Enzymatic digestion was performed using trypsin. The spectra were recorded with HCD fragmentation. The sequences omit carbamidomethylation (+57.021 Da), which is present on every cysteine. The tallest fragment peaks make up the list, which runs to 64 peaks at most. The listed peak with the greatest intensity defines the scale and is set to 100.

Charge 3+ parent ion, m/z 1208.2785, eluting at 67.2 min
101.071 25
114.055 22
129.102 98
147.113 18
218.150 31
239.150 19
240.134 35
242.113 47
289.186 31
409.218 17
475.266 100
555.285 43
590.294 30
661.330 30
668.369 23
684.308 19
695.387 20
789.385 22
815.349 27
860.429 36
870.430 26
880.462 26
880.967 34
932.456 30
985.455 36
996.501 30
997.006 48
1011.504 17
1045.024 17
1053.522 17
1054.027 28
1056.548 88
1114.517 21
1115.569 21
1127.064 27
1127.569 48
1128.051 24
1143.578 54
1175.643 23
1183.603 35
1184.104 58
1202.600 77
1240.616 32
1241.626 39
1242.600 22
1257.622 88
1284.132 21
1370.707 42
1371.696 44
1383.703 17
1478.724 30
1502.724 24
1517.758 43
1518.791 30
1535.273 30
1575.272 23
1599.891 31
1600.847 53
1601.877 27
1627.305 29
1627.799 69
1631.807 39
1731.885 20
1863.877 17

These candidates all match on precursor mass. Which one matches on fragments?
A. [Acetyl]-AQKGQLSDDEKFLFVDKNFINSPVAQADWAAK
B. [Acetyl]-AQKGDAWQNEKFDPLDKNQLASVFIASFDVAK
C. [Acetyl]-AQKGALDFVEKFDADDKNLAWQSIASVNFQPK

Answer: A, [Acetyl]-AQKGQLSDDEKFLFVDKNFINSPVAQADWAAK. In terms of matched b and y ions, the counts are 32 for A, 5 for B and 4 for C.

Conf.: very high, 99%
Ions assigned: 147.113 y1 | 218.150 y2 | 289.186 y3 | 475.266 y4 | 590.294 y5 | 661.330 y6 | 789.385 y7 | 860.429 y8 | 1056.548 y10 | 1143.578 y11 | 1257.622 y12 | 1370.707 y13 | 1517.758 y14 | 1631.807 y15 | 880.462 y16(2+) | 1627.305 y29(2+) | 114.055 b1 | 242.113 b2 | 555.285 b5 | 668.369 b6 | 870.430 b8 | 985.455 b9 | 1114.517 b10 | 1242.600 b11 | 1502.724 b13 | 932.456 b16(2+) | 996.501 b17(2+) | 1053.522 b18(2+) | 1127.064 b19(2+) | 1183.603 b20(2+) | 1240.616 b21(2+) | 1284.132 b22(2+) | 129.102 y1-H2O | 409.218 b4-H2O | 1731.885 b15-NH3 | 1045.024 b18-NH3(2+) | 1202.600 parent-NH3(3+) | 101.071 imm Q | 880.967 y16(2+) iso1 | 997.006 b17(2+) iso1 | 1054.027 b18(2+) iso1 | 1127.569 b19(2+) iso1 | 1184.104 b20(2+) iso1 | 1627.799 y29(2+) iso1